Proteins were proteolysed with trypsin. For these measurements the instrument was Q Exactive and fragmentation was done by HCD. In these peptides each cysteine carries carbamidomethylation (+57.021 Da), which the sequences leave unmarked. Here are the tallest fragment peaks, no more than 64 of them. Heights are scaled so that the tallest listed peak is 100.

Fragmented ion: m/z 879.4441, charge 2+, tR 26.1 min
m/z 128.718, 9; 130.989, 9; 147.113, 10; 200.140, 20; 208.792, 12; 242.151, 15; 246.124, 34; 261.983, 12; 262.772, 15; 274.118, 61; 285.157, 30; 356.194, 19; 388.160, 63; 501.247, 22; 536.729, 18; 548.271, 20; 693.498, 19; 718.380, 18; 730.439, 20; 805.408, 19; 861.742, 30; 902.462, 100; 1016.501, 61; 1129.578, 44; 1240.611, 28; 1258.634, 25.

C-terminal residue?
Lysine [K].

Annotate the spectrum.
  147.113 y1 +K
  548.271 y6
  718.380 y8 +GL
  805.408 y9 +S
  902.462 y10 +P
  1016.501 y11 +N
  1129.578 y12 +I
  274.118 b2 +SW
  388.160 b3 +N
  501.247 b4 +I
  1240.611 y13-NH3
  246.124 a2
  242.151 internal IQ
  356.194 internal NIQ

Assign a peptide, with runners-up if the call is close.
{"SWNIQINPSGLGTGEGK": 0.99}

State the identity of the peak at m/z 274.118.
Identity of m/z 274.118: b2 - the first 2 residues (SW), charge 1+.

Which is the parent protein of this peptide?
MATH domain-containing protein (At3g20370, A0A384KW99, Arabidopsis thaliana), residues 267 to 283.

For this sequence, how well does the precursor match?
The m/z should be 879.4445 in theory, so the error is -0.4 ppm.